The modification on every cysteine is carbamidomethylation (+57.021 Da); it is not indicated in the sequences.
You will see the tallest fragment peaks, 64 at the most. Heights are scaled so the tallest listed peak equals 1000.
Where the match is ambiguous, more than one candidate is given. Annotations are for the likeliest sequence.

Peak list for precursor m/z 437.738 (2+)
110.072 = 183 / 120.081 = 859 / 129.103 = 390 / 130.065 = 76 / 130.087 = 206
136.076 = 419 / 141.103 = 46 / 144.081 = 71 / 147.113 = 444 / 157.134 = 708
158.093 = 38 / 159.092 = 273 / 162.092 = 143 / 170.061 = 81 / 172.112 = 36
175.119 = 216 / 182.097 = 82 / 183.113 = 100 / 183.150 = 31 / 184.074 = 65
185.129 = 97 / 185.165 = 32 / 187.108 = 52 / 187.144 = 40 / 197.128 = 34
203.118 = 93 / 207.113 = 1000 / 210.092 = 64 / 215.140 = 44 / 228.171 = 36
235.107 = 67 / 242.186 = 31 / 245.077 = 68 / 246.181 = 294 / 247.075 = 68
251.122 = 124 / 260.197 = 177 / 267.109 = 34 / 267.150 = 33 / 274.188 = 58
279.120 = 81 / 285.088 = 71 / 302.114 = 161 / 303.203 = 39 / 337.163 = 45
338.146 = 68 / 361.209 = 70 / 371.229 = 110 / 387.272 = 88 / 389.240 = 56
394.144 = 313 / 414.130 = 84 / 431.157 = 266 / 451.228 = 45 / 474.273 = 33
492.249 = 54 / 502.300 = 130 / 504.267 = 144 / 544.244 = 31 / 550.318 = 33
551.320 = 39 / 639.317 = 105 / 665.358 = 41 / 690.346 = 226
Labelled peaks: 129.103 [y1-H2O]; 130.087 [y1-NH3]; 147.113 [y1]; 157.134 [a2]; 159.092 [immonium W]; 185.129 [b2]; 242.186 [y2-H2O]; 260.197 [y2]; 337.163 [y5-NH3 2+]; 371.229 [y3-H2O]; 389.240 [y3]; 431.157 [WDE internal]; 504.267 [y4]; 544.244 [LWDE internal]; 690.346 [y5]
Top candidate: ALWDEIK, near certain, 99%
Mods: none | Elemental formula: C41H63N9O12 | Share of listed intensity explained: 35% | Cleavages seen: 5 of 6 | Protein match: Carboxypeptidase Y homolog A (cpyA, Q7RXW8) | Protein's organism: Neurospora crassa | Order not fixed by the main ion series: A1-L2

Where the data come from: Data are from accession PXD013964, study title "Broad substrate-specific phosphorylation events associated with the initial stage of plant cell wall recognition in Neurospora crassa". Species of origin: Neurospora crassa. Protease: trypsin. Source instrument: Q Exactive.